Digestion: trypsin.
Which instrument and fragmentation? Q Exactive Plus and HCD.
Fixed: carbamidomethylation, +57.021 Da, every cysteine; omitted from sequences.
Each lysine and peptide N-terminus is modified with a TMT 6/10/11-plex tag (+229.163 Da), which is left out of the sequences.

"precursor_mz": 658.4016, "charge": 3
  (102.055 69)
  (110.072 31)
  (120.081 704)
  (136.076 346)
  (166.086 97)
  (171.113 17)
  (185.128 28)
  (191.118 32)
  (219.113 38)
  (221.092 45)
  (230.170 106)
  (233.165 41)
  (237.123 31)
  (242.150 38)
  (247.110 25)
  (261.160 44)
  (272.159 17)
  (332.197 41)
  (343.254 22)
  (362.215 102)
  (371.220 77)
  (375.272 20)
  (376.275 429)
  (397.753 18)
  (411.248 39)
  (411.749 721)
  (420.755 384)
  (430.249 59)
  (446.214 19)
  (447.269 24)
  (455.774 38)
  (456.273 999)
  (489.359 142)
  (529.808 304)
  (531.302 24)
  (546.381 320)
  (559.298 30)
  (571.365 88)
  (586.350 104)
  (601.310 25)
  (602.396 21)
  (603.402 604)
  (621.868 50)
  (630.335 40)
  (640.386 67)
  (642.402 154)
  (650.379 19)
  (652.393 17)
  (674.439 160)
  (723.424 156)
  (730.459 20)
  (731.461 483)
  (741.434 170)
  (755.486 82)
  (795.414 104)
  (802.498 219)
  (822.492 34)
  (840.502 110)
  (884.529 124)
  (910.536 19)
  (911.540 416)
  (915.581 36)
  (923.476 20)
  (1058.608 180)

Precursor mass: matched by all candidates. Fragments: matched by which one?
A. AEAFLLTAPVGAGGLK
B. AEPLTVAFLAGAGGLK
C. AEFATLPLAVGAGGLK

B. b and y ions matched in the spectrum: 7 for A, 14 for B and 7 for C.

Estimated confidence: 99%
Fragment assignments: immonium E 102.055, immonium F 120.081, VA internal 171.113, LA internal 185.128, AF-CO internal 191.118, AF internal 219.113, whole tag 230.170, FL-CO internal 233.165, LAG internal 242.150, FL internal 261.160, TVA internal 272.159, AFL internal 332.197, y(1) 376.275, b(2) 430.249, y(2) 489.359, y(3) 546.381, y(4) 603.402, b(4) 640.386, parent-H2O 3+ 652.393, y(5) 674.439, b(5)-H2O 723.424, y(6) 731.461, b(5) 741.434, y(7) 802.498, b(6)-H2O 822.492, b(6) 840.502, b(7) 911.540, y(8) 915.581, b(8) 1058.608